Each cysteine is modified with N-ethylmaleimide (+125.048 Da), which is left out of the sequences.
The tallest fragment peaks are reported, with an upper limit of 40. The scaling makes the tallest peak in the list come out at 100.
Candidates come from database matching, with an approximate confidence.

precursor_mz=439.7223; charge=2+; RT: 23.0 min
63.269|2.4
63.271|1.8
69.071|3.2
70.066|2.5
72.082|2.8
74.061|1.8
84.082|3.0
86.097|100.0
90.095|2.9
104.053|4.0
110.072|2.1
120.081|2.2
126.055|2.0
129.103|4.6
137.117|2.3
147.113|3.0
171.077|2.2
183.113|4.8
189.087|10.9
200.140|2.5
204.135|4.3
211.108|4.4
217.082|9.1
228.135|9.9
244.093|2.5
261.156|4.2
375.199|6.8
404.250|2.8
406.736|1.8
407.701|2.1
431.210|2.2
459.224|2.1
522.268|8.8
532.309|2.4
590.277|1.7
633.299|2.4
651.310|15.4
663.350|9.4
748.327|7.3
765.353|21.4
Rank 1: INEFNGGK (confidence 99%)
Calculated mass: 877.4294 Da | Mass error: +0.8 ppm | Matched intensity: 73% | Bonds covered: 7 of 7 | Protein match: Replication protein A 70 kDa DNA-binding subunit (RPA1, Q24492) | Position in protein: 367-374 | Precursor neutral mass: 877.430 Da
Annotation: 147.113 -> y1 | 204.135 -> y2 | 261.156 -> y3 | 375.199 -> y4 | 522.268 -> y5 | 651.310 -> y6 | 765.353 -> y7 | 228.135 -> b2 | 129.103 -> y1-H2O | 633.299 -> y6-H2O | 748.327 -> y7-NH3 | 211.108 -> b2-NH3 | 200.140 -> a2 | 431.210 -> precursor-NH3^2+ | 244.093 -> NE internal | 84.082 -> immonium K-NH3 | 86.097 -> immonium L/I | 120.081 -> immonium F

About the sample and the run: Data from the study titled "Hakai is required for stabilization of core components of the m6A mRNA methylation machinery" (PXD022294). Source organism: Drosophila melanogaster. The sample: strain: S2R+; material: cells; silac mix: Hakai knockdown (heavy) vs lacZ control knockdown (light), forward. Enzyme used for proteolysis: trypsin. Which instrument and fragmentation? Q Exactive Plus and HCD.